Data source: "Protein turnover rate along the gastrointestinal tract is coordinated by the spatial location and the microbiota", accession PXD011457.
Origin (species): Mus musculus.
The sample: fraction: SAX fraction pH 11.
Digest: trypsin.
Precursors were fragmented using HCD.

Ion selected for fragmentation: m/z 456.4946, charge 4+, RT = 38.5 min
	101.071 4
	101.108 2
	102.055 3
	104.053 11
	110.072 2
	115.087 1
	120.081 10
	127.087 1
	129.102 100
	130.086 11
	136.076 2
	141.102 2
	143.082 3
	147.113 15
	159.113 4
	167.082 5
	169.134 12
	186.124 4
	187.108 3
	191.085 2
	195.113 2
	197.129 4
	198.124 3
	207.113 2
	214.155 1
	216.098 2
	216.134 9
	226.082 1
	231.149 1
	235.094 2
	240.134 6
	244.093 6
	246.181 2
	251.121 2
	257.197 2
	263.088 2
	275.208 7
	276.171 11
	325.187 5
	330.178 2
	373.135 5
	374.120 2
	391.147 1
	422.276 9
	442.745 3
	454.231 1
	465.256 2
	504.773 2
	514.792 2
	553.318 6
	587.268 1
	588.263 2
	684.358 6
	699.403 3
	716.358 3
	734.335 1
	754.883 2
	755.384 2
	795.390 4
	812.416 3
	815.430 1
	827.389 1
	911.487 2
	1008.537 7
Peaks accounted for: 147.113 [y1+] | 275.208 [y2+] | 422.276 [y3+] | 553.318 [y4+] | 684.358 [y5+] | 812.416 [y6+] | 911.487 [y7+] | 1008.537 [y8+] | 504.773 [y8++] | 754.883 [y12++] | 187.108 [b2+] | 815.430 [b7+] | 129.102 [y1-H2O+] | 130.086 [y1-NH3+] | 257.197 [y2-H2O+] | 795.390 [y6-NH3+] | 159.113 [a2+] | 325.187 [int(PVQ)] | 330.178 [int(SKN)] | 373.135 [int(NEE)] | 391.147 [int(QMM)] | 587.268 [int(PVQMM)] | 734.335 [int(PVQMMF)] | 101.071 [Q immonium] | 101.108 [K immonium] | 102.055 [E immonium] | 104.053 [M immonium] | 120.081 [F immonium] | 755.384 [y12++ 13C]
Leading candidate: VSKNEEKPVQMMFKK (0.99)
Precursor mass error: +0.6 ppm; Intensity explained: 68%; Bonds covered: 10 of 14; Precursor neutral mass: 1821.949 Da; Order not fixed by the main ion series: V1-S2, N4-K7